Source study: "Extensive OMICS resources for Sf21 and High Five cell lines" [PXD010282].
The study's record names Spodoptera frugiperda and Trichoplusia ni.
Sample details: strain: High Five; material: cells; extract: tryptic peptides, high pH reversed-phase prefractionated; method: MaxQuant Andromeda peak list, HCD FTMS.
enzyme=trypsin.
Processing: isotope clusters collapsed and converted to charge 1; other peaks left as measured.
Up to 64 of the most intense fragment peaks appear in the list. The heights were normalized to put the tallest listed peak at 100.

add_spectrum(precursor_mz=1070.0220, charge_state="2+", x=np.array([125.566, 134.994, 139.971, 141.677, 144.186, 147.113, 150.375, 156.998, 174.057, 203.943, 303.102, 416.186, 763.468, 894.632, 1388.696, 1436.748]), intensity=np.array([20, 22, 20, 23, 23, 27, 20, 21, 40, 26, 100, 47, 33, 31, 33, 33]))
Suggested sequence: (ac)-MELSAEGKTPEYMELAGIK
Chance of being right: 90%
Modifications: acetylation on the N-terminus; Formula: C93H151N21O32S2; Calculated mass: 2138.0275 Da; Explained intensity: 48%; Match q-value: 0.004; Protein: 26S proteasome non-ATPase regulatory subunit 6 (LOC113493521, A0A7E5VGH0); Neutral mass: 2138.029 Da; Stretches of unproven order: S4-E6, G7-I18
What each peak is: [(147.11, "y1"), (174.06, "b1"), (303.10, "b2"), (416.19, "b3"), (1436.75, "y13")]